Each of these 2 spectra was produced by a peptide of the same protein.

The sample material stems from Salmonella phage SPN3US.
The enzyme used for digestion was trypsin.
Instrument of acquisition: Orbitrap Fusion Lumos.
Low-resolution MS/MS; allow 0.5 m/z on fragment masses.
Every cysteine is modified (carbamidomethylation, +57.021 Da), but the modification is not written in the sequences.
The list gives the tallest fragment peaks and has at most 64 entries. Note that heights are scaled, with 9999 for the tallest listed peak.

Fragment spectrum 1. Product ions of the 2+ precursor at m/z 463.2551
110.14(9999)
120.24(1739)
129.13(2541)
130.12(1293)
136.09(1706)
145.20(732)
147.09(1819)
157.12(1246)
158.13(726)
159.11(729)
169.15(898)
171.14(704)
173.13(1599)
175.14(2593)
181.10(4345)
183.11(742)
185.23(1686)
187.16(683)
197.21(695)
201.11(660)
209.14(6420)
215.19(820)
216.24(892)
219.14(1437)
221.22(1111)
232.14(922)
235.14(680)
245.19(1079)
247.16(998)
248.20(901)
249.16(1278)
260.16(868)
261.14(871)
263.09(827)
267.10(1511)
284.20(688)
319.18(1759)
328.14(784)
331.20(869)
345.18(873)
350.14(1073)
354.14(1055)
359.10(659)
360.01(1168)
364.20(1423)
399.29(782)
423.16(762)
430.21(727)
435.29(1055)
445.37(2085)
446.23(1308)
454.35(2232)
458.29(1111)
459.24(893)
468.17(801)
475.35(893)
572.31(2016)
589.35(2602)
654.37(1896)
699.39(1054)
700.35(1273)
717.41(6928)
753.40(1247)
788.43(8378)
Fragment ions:
157.12: y1-H2O+
175.14: y1+
181.10: a2+
209.14: b2+
232.14: y2+
319.18: b3-H2O+
328.14: y3-NH3+
345.18: y3+
454.35: p-H2O++
458.29: y4+
468.17: b4+
572.31: y5-NH3+
589.35: y5+
700.35: y6-NH3+
717.41: y6+
788.43: y7+
Best candidate: HAQMILGR
Probability: 99%

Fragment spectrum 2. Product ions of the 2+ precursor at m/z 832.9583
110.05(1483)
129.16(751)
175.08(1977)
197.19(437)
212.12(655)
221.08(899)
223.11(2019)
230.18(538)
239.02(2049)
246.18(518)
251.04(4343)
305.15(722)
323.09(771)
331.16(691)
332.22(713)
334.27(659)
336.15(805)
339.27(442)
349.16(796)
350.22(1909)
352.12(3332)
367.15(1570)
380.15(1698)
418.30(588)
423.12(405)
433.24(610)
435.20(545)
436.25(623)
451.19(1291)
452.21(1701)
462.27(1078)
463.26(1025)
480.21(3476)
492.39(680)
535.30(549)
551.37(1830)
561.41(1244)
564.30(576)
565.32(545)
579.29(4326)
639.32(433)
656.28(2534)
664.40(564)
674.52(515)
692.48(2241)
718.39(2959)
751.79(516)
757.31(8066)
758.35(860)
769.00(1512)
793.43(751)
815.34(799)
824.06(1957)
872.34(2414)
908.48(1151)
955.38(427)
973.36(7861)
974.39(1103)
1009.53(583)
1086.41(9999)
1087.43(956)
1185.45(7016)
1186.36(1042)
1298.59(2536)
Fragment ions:
110.05: imm H
175.08: y1+
212.12: b2-H2O+
230.18: b2+
246.18: y2+
339.27: a3+
349.16: b3-H2O+
350.22: b3-NH3+
367.15: b3+
452.21: a4+
462.27: b4-H2O+
480.21: b4+
551.37: a5+
561.41: b5-H2O+
579.29: b5+
639.32: y6-NH3+
656.28: y6+
664.40: a6+
692.48: b6+
718.39: y13++
757.31: y7+
758.35: y7+ iso1
769.00: y14++
793.43: b7+
824.06: p-H2O++
872.34: y8+
908.48: b8+
955.38: y9-H2O+
973.36: y9+
974.39: y9+ iso1
1009.53: b9+
1086.41: y10+
1087.43: y10+ iso1
1185.45: y11+
1186.36: y11+ iso1
1298.59: y12+
Best candidate: KTHLVITDTPNQAAR
Probability: 99%

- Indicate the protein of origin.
  Uncharacterized protein (SPN3US_0098, G5DEJ1).

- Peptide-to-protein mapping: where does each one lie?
  HAQMILGR (64-71), KTHLVITDTPNQAAR (145-159).

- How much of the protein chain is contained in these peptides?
  Covered: 23 of 198 residues = 12%.